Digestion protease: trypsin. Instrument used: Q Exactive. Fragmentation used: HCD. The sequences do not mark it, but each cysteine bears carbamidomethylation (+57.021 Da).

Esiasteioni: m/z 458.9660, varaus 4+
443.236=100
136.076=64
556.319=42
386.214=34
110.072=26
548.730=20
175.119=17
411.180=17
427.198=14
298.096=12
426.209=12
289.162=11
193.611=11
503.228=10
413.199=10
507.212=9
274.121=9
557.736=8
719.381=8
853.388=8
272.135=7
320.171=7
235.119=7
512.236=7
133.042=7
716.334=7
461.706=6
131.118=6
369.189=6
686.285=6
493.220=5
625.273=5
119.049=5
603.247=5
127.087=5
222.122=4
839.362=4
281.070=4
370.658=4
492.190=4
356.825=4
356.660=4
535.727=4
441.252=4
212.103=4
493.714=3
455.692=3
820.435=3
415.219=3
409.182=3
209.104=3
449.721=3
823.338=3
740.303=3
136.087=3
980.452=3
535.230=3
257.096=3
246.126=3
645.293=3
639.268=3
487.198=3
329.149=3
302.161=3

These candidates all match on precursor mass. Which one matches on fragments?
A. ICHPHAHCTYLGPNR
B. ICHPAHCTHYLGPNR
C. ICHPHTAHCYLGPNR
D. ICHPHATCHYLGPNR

Answer: A, ICHPHAHCTYLGPNR. The b and y ions that match come to 19 for A, 13 for B, 13 for C and 14 for D.

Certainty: 99%
Labelled peaks:
  175.12 y1
  289.16 y2
  386.21 y3
  193.61 y3++
  443.24 y4
  222.12 y4++
  556.32 y5
  719.38 y6
  820.44 y7
  980.45 y8
  274.12 b2
  411.18 b3
  645.29 b5
  716.33 b6
  853.39 b7
  427.20 b7++
  507.21 b8++
  557.74 b9++
  639.27 b10++
  272.14 y2-NH3
  369.19 y3-NH3
  426.21 y4-NH3
  548.73 b9-H2O++
  246.13 a2
  209.10 HA internal
  212.10 PN internal
  235.12 HP internal
  298.10 CH internal
  603.25 PHAHC internal
  110.07 H immonium
  133.04 C(cam) immonium
  136.08 Y immonium